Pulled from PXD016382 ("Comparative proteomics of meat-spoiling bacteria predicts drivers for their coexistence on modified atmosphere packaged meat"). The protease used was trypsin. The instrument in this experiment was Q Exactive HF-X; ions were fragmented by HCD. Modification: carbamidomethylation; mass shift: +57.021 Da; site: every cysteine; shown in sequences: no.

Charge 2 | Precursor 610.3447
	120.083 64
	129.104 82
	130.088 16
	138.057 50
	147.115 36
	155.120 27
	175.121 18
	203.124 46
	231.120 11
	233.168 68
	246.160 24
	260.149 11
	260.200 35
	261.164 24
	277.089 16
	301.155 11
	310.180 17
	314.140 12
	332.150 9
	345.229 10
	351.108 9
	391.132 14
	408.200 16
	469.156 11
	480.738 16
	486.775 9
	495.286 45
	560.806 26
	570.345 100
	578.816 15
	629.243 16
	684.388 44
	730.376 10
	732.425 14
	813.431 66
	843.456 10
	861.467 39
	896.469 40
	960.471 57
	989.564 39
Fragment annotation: 147.115 y1 | 260.200 y2 | 732.425 y6 | 861.467 y7 | 989.564 y8 | 495.286 y8++ | 560.806 y9++ | 231.120 b2 | 129.104 y1-H2O | 130.088 y1-NH3 | 843.456 y7-H2O | 486.775 y8-NH3++ | 813.431 b7-H2O | 203.124 a2
Best match: VMKEELTEIK (confident)
PTMs: none | Formula: C53H94N12O18S | Theoretical neutral mass: 1218.6530 Da | Error: +17.9 ppm | Cleavages seen: 6 of 9 | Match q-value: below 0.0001 | Protein match: DNA topoisomerase 4 subunit A (parC, A0AAW8RC34) | Residues: 465-474 | Protein's organism: Carnobacterium divergens | Order taken from the database: E5-E8